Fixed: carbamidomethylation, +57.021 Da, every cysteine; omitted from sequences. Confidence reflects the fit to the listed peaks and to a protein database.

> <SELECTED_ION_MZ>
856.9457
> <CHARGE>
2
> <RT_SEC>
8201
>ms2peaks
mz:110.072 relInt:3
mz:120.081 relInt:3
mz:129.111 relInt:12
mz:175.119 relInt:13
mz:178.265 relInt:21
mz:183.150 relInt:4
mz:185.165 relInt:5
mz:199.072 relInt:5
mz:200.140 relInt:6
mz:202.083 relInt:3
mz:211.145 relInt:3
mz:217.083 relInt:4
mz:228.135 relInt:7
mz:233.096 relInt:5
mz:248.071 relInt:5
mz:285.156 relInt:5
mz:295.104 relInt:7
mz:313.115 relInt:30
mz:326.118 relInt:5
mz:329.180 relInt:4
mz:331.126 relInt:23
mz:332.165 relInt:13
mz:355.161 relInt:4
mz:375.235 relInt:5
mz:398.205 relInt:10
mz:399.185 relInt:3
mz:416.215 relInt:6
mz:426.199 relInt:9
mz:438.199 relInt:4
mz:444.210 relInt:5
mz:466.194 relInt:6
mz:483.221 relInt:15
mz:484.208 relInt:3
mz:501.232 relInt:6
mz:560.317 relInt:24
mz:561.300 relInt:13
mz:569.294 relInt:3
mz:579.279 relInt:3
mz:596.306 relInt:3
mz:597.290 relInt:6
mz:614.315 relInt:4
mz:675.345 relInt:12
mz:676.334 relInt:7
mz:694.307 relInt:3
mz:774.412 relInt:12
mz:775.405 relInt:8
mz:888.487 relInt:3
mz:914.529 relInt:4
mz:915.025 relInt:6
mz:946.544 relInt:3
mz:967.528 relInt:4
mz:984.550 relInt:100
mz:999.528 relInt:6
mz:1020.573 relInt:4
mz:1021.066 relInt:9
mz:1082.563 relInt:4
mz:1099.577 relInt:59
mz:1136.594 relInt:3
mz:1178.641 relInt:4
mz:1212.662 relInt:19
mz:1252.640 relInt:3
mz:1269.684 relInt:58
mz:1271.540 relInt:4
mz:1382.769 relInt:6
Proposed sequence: ESNLGLN[Deamidated]PIVDGQSLR
Confidence: firm, 99%
Formula: C72H121N21O27 | Protein: Ribosome-recycling factor (frr, Q2K8Y4) | Measured neutral mass: 1711.877 Da | Residues the ladder does not order: E1-S2, P8-I9, G12-Q13, S14-L15
Peak assignments: {"984.55": "y9", "1099.58": "y10", "1269.68": "y12", "313.12": "b3-H2O", "560.32": "y5", "331.13": "b3", "1212.66": "y11", "483.22": "b5-H2O", "175.12": "y1", "774.41": "y7", "675.35": "y6", "426.20": "b4-H2O", "228.14": "internal NL", "200.14": "internal NL-CO", "1382.77": "y13", "597.29": "b6-NH3", "416.22": "a4", "501.23": "b5", "375.24": "y3", "444.21": "b4", "285.16": "internal NLG", "199.07": "b2-H2O", "614.32": "b6", "183.15": "internal PI-CO", "217.08": "b2", "967.53": "y9-NH3", "329.18": "internal QSL", "596.31": "b6-H2O", "484.21": "b5-NH3", "211.15": "internal PI", "202.08": "internal SN"}

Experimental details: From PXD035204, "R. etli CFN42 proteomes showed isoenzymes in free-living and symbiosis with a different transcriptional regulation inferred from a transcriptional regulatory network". Species sampled: Rhizobium etli CFN 42. The sample: strain: CFN42; material: free-living cells; setting: free-living culture; time: 6 h growth; medium: minimal medium with ammonium chloride and succinate. Protein cleavage by trypsin. MS instrument: LTQ | fragmentation: HCD.